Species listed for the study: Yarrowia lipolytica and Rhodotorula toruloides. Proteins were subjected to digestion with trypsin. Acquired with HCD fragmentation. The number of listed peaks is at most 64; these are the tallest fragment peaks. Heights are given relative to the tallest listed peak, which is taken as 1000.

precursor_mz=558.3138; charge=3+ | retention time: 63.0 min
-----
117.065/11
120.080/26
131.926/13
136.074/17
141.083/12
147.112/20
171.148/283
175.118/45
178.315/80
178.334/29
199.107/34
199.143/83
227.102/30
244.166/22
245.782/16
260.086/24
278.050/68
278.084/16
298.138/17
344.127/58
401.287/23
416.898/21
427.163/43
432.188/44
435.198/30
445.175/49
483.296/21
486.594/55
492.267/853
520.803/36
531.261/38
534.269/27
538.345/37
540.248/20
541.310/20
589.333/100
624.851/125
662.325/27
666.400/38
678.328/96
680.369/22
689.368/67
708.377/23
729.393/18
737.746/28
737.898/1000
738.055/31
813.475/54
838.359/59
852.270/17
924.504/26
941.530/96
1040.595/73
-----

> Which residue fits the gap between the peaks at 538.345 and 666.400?
Between the peaks lies a gap of 128.055, matching glutamine (Q), for which the residue mass is 128.059.

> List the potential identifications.
VVPEAHVQFQHILR - confident

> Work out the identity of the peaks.
120.080: imm. F, 171.148: a2, 175.118: y1, 199.107: int(PE-CO), 199.143: b2, 227.102: int(PE), 298.138: int(PEA), 401.287: y3, 435.198: int(PEAH), 492.267: y12 3+, 520.803: y8 2+, 534.269: int(PEAHV), 538.345: y4, 589.333: y9 2+, 624.851: y10 2+, 662.325: int(PEAHVQ), 666.400: y5, 680.369: y11-H2O 2+, 689.368: y11 2+, 729.393: y12-NH3 2+, 737.898: y12 2+, 813.475: y6, 924.504: y7-NH3, 941.530: y7, 1040.595: y8